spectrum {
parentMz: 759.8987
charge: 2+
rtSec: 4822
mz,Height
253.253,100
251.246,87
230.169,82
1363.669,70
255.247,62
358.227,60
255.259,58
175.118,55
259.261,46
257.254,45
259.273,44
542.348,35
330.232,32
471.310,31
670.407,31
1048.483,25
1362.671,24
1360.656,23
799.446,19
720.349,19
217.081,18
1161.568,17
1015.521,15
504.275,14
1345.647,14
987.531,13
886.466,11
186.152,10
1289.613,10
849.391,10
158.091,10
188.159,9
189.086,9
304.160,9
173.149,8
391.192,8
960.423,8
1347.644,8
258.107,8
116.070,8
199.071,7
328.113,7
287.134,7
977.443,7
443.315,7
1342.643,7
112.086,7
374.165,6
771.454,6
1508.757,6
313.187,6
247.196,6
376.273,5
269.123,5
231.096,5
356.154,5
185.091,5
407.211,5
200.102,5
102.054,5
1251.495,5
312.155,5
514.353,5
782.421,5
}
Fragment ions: 102.054 (E immonium); 112.086 (R-NH3 immonium); 158.091 (y1-NH3); 175.118 (y1); 230.169 (intact tag); 287.134 (y2-NH3); 304.160 (y2); 313.187 (int LAQ); 330.232 (a1); 358.227 (b1); 374.165 (y3-NH3); 391.192 (y3); 443.315 (a2); 471.310 (b2); 504.275 (y4); 514.353 (a3); 542.348 (b3); 670.407 (b4); 720.349 (y6); 771.454 (a5); 782.421 (b5-NH3); 799.446 (b5); 849.391 (y7); 960.423 (y8-NH3); 977.443 (y8); 987.531 (a7); 1015.521 (b7); 1048.483 (y9); 1161.568 (y10)
Call: [TMT6plex]-QLAQESEISER
Probability correct: 99%
Lower-ranked matches: nothing close
Mods: a TMT 6/10/11-plex tag on the N-terminus
Matched intensity: 42%
Bond coverage: 9 of 10

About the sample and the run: Species: Mytilus galloprovincialis. Recorded for this sample: material: oocytes; multiplexed conditions: seawater control, DMSO 1.5 M, ethylene glycol 1.5 M, each cryoprotectant with flash freezing or monitored slow freezing; fraction: 1. Enzyme: trypsin. Mass spectrometer: LTQ Orbitrap Elite.